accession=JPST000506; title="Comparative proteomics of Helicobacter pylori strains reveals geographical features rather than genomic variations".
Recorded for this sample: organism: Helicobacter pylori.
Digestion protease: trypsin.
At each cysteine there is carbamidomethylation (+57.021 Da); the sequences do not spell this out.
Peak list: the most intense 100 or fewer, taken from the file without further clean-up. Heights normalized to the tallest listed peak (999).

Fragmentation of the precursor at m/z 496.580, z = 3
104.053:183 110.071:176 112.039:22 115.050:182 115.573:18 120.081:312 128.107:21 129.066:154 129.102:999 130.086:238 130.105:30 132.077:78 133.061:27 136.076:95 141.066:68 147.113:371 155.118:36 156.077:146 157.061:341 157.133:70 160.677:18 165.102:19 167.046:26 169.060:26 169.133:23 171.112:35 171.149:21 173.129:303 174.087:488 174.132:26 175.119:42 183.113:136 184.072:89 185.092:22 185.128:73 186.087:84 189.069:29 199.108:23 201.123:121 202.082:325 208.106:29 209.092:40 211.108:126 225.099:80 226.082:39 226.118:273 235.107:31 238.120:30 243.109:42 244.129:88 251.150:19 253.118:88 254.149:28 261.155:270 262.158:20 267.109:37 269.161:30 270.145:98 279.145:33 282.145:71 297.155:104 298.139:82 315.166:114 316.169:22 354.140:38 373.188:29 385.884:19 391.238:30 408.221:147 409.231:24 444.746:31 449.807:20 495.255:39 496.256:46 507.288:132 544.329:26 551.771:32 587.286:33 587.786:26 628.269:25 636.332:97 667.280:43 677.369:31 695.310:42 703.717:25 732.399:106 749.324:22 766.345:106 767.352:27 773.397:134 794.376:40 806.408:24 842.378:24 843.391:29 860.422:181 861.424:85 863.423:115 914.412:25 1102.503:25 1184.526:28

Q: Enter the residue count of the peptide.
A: Residue count: 13.

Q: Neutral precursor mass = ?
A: The m/z less the proton mass (1.00728), all multiplied by 3, is 1486.718 Da.

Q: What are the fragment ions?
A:
110.071 → imm(H)
120.081 → imm(F)
129.102 → y1-H2O
130.086 → y1-NH3
130.105 → y1-H2O iso1
147.113 → y1
174.087 → a2
184.072 → b2-H2O
202.082 → b2
244.129 → y2-NH3
254.149 → y4++
261.155 → y2
262.158 → y2 iso1
297.155 → b3-H2O
298.139 → b3-NH3
315.166 → b3
316.169 → b3 iso1
354.140 → internal SHE
408.221 → y3
507.288 → y4
551.771 → y9++
587.286 → y10++
587.786 → y10++ iso1
636.332 → y5
773.397 → y6
843.391 → y7-NH3
860.422 → y7
861.424 → y7 iso1

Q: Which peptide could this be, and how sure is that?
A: NSLANQSHEVFNK, near certain